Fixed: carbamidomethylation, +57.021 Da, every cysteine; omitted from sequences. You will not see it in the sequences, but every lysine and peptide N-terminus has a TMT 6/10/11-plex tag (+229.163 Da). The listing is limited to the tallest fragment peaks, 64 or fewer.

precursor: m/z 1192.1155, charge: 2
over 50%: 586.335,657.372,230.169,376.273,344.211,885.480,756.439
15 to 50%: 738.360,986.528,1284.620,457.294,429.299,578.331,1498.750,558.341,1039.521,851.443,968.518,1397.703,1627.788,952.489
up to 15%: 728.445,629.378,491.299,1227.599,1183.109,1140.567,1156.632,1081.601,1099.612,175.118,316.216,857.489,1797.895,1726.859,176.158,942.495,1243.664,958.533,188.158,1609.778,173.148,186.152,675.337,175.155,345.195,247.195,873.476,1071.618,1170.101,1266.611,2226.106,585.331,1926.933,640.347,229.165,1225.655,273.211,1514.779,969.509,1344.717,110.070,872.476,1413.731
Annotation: 376.27 = y1 | 491.30 = y2 | 578.33 = y3 | 738.36 = y4 | 851.44 = y5 | 952.49 = y6 | 1039.52 = y7 | 1140.57 = y8 | 1227.60 = y9 | 1284.62 = y10 | 1397.70 = y11 | 1498.75 = y12 | 1627.79 = y13 | 1726.86 = y14 | 1797.90 = y15 | 1926.93 = y16 | 344.21 = b1 | 457.29 = b2 | 586.34 = b3 | 657.37 = b4 | 756.44 = b5 | 885.48 = b6 | 986.53 = b7 | 1099.61 = b8 | 1156.63 = b9 | 1243.66 = b10 | 1344.72 = b11 | 1266.61 = y10-H2O | 1609.78 = y13-H2O | 640.35 = b4-NH3 | 968.52 = b7-H2O | 969.51 = b7-NH3 | 1081.60 = b8-H2O | 1225.66 = b10-H2O | 1413.73 = b12-H2O | 1514.78 = b13-H2O | 316.22 = a1 | 429.30 = a2 | 558.34 = a3 | 629.38 = a4 | 728.45 = a5 | 857.49 = a6 | 958.53 = a7 | 1071.62 = a8 | 1183.11 = prec-H2O++ | 230.17 = tag ion
Possible peptides:
1. NLEAVETLGSTSTICSDK 0.99
PTMs: only the fixed ones
Share of listed intensity explained: 93%
Backbone bonds with an ion: 17 of 17
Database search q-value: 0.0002
Neutral mass: 2382.216 Da
Order not fixed by the main ion series: none

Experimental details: Protease for the digest: trypsin. Fragmentation | HCD.